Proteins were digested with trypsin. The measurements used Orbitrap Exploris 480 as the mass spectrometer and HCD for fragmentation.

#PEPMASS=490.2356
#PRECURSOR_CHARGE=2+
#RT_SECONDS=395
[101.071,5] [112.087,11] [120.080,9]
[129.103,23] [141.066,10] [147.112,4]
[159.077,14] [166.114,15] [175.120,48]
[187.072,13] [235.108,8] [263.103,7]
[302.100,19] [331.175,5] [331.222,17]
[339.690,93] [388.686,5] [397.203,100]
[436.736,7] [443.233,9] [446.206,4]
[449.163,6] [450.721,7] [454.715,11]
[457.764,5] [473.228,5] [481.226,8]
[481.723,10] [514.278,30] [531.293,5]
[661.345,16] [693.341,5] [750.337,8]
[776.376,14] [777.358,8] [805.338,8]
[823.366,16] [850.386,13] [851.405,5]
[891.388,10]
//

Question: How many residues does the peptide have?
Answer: The peptide has 8 residues.

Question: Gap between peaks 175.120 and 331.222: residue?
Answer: That is a gap of 156.102, so it matches arginine (R) (residue mass 156.101).

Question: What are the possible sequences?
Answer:
#1 ADDFAERR 99%

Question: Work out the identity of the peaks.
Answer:
112.087	imm(R-17)
120.080	imm(F)
159.077	a2
175.120	y1
187.072	b2
235.108	int DF-28
263.103	int DF
302.100	b3
331.175	y5-17^2
331.222	y2
339.690	y5^2
388.686	y6-17^2
397.203	y6^2
443.233	y3-17
446.206	y7-17^2
449.163	b4
454.715	y7^2
481.226	parent-18^2
481.723	parent-17^2
514.278	y4-17
531.293	y4
661.345	y5-17
776.376	y6-17
777.358	a7
805.338	b7
891.388	y7-17

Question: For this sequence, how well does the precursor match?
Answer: The theoretical value, m/z 490.2332, yields a relative error of +4.8 ppm.